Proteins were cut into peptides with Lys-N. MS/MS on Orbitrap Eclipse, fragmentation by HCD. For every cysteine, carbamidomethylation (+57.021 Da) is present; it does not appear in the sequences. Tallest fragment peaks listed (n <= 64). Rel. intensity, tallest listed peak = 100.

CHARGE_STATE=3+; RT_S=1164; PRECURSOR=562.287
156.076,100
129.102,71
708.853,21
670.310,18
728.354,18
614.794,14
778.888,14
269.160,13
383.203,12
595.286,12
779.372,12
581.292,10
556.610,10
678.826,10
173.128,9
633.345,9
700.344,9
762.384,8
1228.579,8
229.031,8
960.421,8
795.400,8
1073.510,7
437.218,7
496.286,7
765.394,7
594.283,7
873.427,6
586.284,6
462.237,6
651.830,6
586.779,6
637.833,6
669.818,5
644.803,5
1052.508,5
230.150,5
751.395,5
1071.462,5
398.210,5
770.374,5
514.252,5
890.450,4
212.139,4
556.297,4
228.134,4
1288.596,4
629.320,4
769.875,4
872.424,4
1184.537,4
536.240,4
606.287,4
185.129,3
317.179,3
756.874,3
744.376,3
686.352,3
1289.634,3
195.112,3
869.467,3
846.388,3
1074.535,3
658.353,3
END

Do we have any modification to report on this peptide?
No, none.

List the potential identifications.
{"KTVQGSGHQEHINIH": "confident"}

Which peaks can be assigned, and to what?
156.08 y1
708.85 b13(2+)
670.31 y12-NH3(2+)
728.35 y13(2+)
614.79 y11(2+)
778.89 y14(2+)
269.16 y2
383.20 y3
595.29 b11(2+)
556.61 precursor-NH3(3+)
678.83 y12(2+)
633.35 y5
700.34 b13-NH3(2+)
762.38 y6
1228.58 y11
795.40 b8
437.22 y7-NH3(2+)
496.29 y4
765.39 b14(2+)
873.43 y7-NH3
586.28 y10(2+)
462.24 b9(2+)
651.83 b12(2+)
586.78 b11-NH3(2+)
669.82 y12-H2O(2+)
1052.51 b10
230.15 b2
398.21 b8(2+)
770.37 y14-NH3(2+)
514.25 y8(2+)
890.45 y7
212.14 b2-H2O
228.13 int VQ
769.88 y14-H2O(2+)
872.42 y7-H2O
606.29 y11-NH3(2+)
317.18 y5(2+)
756.87 b14-NH3(2+)
744.38 y6-H2O
658.35 b7